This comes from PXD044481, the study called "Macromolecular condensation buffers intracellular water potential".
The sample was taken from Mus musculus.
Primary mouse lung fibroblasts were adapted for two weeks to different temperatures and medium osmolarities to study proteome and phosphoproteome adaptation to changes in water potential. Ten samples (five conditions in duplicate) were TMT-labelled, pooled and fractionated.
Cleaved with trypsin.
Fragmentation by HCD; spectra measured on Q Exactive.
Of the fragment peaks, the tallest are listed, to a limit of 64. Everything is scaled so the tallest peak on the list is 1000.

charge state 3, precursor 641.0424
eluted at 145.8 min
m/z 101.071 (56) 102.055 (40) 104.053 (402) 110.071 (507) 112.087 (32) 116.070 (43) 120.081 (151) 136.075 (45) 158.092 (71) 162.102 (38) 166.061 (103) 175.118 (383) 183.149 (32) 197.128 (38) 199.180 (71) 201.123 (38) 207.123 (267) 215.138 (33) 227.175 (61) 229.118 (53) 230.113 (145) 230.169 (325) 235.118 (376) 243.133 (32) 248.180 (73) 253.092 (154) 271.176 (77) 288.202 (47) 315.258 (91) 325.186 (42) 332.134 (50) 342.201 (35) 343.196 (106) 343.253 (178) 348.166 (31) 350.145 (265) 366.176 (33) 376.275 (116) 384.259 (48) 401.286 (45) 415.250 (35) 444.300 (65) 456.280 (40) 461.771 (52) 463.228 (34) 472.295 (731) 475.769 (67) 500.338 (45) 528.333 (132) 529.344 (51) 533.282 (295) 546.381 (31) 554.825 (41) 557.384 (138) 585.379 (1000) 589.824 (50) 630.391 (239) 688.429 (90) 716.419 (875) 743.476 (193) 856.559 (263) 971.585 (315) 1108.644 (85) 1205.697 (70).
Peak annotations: 101.071 is Imm-Q, 102.055 is Imm-E, 104.053 is Imm-M, 110.071 is Imm-H, 112.087 is Imm-R-NH3, 158.092 is y1-NH3, 175.118 is y1, 197.128 is internal IT-H2O, 199.180 is internal LI-CO, 201.123 is internal DL-CO, 207.123 is internal PH-CO, 215.138 is internal IT, 227.175 is internal LI, 229.118 is internal DL, 230.113 is internal TQ, 230.169 is intact tag, 235.118 is internal PH, 243.133 is internal EL, 253.092 is internal HD, 271.176 is y2-NH3, 288.202 is y2, 315.258 is a1, 325.186 is internal ITQ-H2O, 342.201 is internal DLI, 343.196 is internal ITQ, 343.253 is b1, 350.145 is internal PHD, 366.176 is internal HDL, 384.259 is y3-NH3, 401.286 is y3, 444.300 is a2, 456.280 is internal LITQ, 463.228 is internal PHDL, 472.295 is b2, 475.769 is b6^2, 529.344 is y4, 533.282 is b7^2, 554.825 is y9^2, 557.384 is a3, 585.379 is b3, 589.824 is b8^2, 630.391 is y5, 688.429 is a4, 716.419 is b4, 743.476 is y6, 856.559 is y7, 971.585 is y8, 1108.644 is y9, 1205.697 is y10
Sequences that fit: {"(+229.16)-IELMPHDLITQLLR": "99%"}
Modifications: a TMT 6/10/11-plex tag on the N-terminus; Calculated mass: 1920.1069 Da; Precursor mass error: -0.8 ppm; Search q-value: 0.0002; Precursor neutral mass: 1920.105 Da